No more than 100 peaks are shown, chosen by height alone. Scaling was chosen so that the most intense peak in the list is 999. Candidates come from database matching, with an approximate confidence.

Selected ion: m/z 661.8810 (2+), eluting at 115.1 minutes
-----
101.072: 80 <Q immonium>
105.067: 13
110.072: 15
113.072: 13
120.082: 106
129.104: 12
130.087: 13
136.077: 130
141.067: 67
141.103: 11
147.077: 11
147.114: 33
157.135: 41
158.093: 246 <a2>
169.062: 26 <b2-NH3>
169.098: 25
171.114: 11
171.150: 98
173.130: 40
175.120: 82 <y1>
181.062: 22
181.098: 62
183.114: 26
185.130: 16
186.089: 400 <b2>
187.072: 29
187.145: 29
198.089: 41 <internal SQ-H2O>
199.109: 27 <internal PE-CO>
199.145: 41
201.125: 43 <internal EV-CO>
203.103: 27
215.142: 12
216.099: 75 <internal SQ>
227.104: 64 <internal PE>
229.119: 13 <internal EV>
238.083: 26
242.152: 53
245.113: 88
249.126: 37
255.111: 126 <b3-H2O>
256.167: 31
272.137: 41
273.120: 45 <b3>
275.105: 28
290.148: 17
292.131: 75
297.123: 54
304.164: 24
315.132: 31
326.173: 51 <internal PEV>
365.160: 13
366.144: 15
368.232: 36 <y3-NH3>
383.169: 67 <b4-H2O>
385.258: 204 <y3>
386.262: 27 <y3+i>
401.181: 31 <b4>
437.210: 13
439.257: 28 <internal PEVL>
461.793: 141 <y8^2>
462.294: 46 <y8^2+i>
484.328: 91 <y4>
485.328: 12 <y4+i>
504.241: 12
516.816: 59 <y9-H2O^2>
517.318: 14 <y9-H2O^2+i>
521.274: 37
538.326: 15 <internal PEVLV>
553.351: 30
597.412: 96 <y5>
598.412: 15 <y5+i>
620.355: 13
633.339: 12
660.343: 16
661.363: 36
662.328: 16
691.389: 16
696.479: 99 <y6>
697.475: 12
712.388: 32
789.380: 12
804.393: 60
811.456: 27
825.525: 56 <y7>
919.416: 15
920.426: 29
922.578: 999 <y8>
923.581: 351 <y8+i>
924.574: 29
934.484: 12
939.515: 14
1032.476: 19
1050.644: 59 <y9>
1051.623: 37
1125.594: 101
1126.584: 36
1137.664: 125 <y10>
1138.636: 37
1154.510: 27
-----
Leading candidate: NASQPEVLVPIR 0.99
Modified residues: none
Precursor error: +9.1 ppm
Matched intensity: 65%
Cleavages seen: 9 of 11
Protein: SWI/SNF-related matrix-associated actin-dependent regulator of chromatin subfamily B member 1 (SMARCB1, Q12824)
Location: 179-190
Organism: Homo sapiens
Measured neutral mass: 1321.747 Da
Another precursor seems to contribute: VVGEQVTSYLTK, charge 2, m/z 662.37; its peaks: y1 147.114, b2 199.145, b3 256.167, y6 712.388, y7 811.456, y8 939.515, y10 1125.594

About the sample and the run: The biological material was derived from Homo sapiens. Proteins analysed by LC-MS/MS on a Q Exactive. Sample conditions: method: Q Exactive, LC-MS/MS. Frag. method: HCD.